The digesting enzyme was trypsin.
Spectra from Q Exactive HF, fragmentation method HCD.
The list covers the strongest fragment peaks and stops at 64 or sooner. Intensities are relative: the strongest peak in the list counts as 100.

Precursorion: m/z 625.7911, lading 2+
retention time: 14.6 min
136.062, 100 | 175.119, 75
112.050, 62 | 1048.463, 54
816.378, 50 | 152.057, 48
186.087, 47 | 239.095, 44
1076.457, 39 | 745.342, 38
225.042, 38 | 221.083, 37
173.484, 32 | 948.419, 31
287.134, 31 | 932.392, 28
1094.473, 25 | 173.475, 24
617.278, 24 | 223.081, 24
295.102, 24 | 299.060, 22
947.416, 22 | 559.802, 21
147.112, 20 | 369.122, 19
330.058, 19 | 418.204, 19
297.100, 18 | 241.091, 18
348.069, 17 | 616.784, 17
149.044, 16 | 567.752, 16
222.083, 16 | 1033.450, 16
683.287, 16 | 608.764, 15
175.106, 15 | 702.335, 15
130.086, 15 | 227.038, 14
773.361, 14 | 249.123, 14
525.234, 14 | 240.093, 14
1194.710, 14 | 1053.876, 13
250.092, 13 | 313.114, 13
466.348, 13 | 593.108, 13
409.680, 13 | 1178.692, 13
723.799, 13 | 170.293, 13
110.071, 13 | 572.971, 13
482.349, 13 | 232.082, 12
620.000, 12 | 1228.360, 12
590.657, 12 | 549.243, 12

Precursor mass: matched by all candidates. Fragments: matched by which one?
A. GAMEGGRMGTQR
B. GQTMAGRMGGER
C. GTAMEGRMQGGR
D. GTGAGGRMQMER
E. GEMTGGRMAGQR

Select B (GQTMAGRMGGER). A count of matched b and y ions gives 3 for A, 8 for B, 2 for C, 5 for D and 3 for E.

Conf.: almost certain
Peaks accounted for:
m/z 175.119: y1
m/z 1048.463: y10-NH3
m/z 816.378: y8-NH3
m/z 186.087: b2
m/z 1076.457: b11
m/z 745.342: y7-NH3
m/z 287.134: b3
m/z 617.278: parent-NH3(2+)
m/z 947.416: b10
m/z 418.204: y4
m/z 616.784: parent-H2O(2+)
m/z 702.335: b7
m/z 549.243: y5